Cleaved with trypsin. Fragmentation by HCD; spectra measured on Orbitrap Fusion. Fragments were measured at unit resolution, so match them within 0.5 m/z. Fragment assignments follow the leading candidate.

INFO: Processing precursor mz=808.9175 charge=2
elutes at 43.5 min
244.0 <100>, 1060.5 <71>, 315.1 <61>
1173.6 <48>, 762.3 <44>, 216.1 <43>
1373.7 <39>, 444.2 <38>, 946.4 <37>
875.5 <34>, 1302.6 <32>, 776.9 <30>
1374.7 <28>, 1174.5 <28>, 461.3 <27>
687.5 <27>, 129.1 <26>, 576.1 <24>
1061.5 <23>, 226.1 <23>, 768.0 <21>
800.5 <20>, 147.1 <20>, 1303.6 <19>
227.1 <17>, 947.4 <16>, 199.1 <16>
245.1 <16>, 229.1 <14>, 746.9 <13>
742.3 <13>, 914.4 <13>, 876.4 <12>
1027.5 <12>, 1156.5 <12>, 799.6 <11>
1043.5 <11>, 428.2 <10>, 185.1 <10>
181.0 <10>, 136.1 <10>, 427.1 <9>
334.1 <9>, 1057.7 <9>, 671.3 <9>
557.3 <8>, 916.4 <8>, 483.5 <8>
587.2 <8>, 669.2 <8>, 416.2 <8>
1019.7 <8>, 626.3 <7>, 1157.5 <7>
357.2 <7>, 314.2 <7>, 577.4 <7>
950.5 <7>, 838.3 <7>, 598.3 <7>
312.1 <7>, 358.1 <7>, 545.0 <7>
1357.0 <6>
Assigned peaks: {"147.1": "y1 +K", "461.3": "y4 +SKV", "576.1": "y5 +D", "762.3": "y6 +W", "875.5": "y7 +L", "946.4": "y8 +A", "1060.5": "y9 +N", "1173.6": "y10 +L", "587.2": "y10²⁺", "1302.6": "y11 +E", "1373.7": "y12 +A", "687.5": "y12²⁺", "244.0": "b2 +NE", "315.1": "b3 +A", "444.2": "b4 +E", "557.3": "b5 +L", "671.3": "b6 +N", "742.3": "b7 +A", "229.1": "y2-NH3", "357.2": "y3-NH3", "1043.5": "y9-NH3", "226.1": "b2-H2O", "427.1": "b4-NH3", "838.3": "b8-NH3", "216.1": "a2", "416.2": "a4", "1156.5": "b10 or y10-NH3", "876.4": "y7 iso1", "947.4": "y8 iso1", "1061.5": "y9 iso1", "1174.5": "y10 iso1", "1303.6": "y11 iso1", "1374.7": "y12 iso1"}
Putative peptide: NEAELNALWDSKVK
ID confidence: firm, 99%
Formula: C71H113N19O24
Theoretical neutral mass: 1615.8206 Da
Error: -0.1 ppm
Residues the ladder does not order: N1-E2, S11-V13